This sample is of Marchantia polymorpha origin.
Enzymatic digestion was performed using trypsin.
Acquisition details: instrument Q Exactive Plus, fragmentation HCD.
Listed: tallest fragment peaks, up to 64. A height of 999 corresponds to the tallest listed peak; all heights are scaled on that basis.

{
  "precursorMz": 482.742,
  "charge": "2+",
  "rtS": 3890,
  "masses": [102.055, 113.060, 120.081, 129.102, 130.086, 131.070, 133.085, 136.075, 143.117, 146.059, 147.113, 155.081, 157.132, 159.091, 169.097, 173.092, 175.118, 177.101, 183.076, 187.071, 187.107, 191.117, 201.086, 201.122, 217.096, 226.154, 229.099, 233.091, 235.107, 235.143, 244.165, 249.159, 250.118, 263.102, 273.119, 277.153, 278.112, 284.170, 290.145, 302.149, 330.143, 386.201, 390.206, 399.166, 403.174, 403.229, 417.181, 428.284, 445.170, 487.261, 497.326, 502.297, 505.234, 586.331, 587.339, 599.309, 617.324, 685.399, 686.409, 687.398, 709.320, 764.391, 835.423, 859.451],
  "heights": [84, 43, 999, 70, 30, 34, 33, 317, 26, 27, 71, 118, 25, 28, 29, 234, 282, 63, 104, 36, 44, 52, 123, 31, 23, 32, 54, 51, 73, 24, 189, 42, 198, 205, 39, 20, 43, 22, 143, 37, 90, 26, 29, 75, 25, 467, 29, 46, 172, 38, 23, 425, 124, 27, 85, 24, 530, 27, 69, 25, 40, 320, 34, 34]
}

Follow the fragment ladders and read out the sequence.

With a charge of 2+, the precursor at m/z 482.742 amounts to 963.469 Da as a neutral molecule.

From a start of water plus a proton (19.018), the y ions read from the C-terminal end:
y1 175.118: +156.100 = R
y2 290.145: +115.027 = D
y3 403.229: +113.084 = L/I
y4 502.297: +99.068 = V
y5 617.324: +115.027 = D
y6 764.391: +147.067 = F
y7 835.423: +71.032 = A
MH+ - last y ion: 129.05 = E

EAFDVLDR, calculated mass 963.466 Da, is the peptide that was matched. Note that the steps do not separate L from I.

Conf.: secure
Peak identities: 102.055 (a1), 120.081 (imm. F), 173.092 (a2), 175.118 (y1), 183.076 (b2-H2O), 201.086 (b2), 235.107 (int. FD-CO), 263.102 (int. FD), 273.119 (y2-NH3), 290.145 (y2), 330.143 (b3-H2O), 386.201 (y3-NH3), 403.229 (y3), 445.170 (b4-H2O), 502.297 (y4), 599.309 (y5-H2O), 617.324 (y5), 764.391 (y6), 835.423 (y7)